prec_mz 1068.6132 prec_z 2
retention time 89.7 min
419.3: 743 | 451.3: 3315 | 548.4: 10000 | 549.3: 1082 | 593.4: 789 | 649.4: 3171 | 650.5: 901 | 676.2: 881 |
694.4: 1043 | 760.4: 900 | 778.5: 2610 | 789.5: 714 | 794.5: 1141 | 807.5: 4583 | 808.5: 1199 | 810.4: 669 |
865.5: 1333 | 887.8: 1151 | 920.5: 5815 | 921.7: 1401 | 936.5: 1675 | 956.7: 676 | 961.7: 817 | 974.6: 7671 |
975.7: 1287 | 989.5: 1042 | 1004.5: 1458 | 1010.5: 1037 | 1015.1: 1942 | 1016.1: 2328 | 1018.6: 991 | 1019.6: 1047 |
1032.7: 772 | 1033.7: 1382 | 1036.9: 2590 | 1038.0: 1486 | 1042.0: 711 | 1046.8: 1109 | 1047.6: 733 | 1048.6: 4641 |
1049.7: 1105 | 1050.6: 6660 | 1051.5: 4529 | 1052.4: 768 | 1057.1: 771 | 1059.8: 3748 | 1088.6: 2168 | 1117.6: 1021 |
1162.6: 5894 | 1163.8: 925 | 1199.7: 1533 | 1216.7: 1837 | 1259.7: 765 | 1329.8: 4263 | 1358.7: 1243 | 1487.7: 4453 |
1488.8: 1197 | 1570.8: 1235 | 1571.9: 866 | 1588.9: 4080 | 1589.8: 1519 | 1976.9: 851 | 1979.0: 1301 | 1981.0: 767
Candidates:
  (+304.21)-NSSTIIQNPVETPK(+304.21) (confident, 99%)
Modifications: a TMTpro tag on the N-terminus and a TMTpro tag on K14
Error: +1.6 ppm
Explained intensity: 68%
Bonds covered: 12 of 13
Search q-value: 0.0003
Protein match: Coilin (COIL, P38432)
Stretches of unproven order: none
Peak annotations:
451.3: y1
548.4: y2
649.4: y3
778.5: y4
974.6: y6
1088.6: y7
1216.7: y8
1329.8: y9
419.3: b1
593.4: b3
694.4: b4
807.5: b5
920.5: b6
1048.6: b7
1162.6: b8
1259.7: b9
1358.7: b10
1487.7: b11
1588.9: b12
760.4: y4-H2O
956.7: y6-H2O
1199.7: y8-NH3
676.2: b4-H2O
789.5: b5-H2O
1570.8: b12-H2O
1059.8: p-H2O^2+
549.3: y2 isotope
650.5: y3 isotope
808.5: b5 isotope
921.7: b6 isotope
975.7: y6 isotope
1049.7: b7 isotope
1163.8: b8 isotope
1488.8: b11 isotope
1589.8: b12 isotope

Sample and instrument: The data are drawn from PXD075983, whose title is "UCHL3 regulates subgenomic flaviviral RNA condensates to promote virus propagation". In terms of species, the sample is from Homo sapiens. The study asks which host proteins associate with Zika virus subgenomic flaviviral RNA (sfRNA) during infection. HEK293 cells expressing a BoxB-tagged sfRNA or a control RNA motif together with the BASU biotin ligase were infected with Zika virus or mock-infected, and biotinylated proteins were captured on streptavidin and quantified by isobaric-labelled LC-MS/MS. Experimental condition: strain: HEK293; material: streptavidin pulldown of cell lysate; extract: biotinylated proteins (BASU proximity labelling, streptavidin enrichment); mixed conditions: ZIKV sfRNA-BoxB or control RNA motif, Zika virus or mock infection. Digest: trypsin. The mass spectrometer used was Q Exactive HF, with CID as the fragmentation method. MS2 resolution: low (0.5 m/z tolerance).